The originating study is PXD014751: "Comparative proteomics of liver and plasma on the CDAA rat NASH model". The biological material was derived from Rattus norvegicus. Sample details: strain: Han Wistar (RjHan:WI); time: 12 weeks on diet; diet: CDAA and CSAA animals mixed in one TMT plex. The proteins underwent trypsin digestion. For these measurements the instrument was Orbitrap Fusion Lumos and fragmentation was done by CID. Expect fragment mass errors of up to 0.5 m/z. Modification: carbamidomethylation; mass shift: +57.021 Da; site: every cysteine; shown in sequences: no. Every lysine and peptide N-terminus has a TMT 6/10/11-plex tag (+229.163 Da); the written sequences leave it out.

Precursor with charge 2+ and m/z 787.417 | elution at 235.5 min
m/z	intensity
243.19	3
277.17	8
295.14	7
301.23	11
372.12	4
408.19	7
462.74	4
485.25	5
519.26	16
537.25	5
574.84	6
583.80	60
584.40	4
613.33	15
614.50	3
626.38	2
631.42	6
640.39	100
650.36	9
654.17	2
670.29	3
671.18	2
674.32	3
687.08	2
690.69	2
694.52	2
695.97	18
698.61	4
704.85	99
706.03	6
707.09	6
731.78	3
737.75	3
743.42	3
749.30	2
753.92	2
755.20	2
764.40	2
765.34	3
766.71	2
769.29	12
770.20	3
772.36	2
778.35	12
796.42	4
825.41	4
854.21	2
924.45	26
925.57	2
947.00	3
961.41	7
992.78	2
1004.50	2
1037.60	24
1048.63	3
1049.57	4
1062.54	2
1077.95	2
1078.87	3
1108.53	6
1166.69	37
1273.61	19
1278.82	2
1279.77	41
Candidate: APNTPDVLEIEF (high, 99%)
Mods: only the fixed ones | Elemental formula: C69[13C]4H113N14[15N]O23 | Calculated mass: 1572.8238 Da | Matched intensity: 38% | From protein: Argininosuccinate synthase (Ass1, P09034) | Position in protein: 216-227 | Cleavage: one end was not made by the enzyme
Fragment assignments:
  277.17 y2-H2O
  295.14 y2
  301.23 b1
  408.19 y3
  519.26 y4-H2O
  537.25 y4
  613.33 b4
  614.50 b4 iso1
  650.36 y5
  778.35 prec-H2O^2+
  825.41 b6
  924.45 b7
  925.57 b7 iso1
  961.41 y8
  1037.60 b8
  1062.54 y9
  1166.69 b9
  1273.61 y11
  1279.77 b10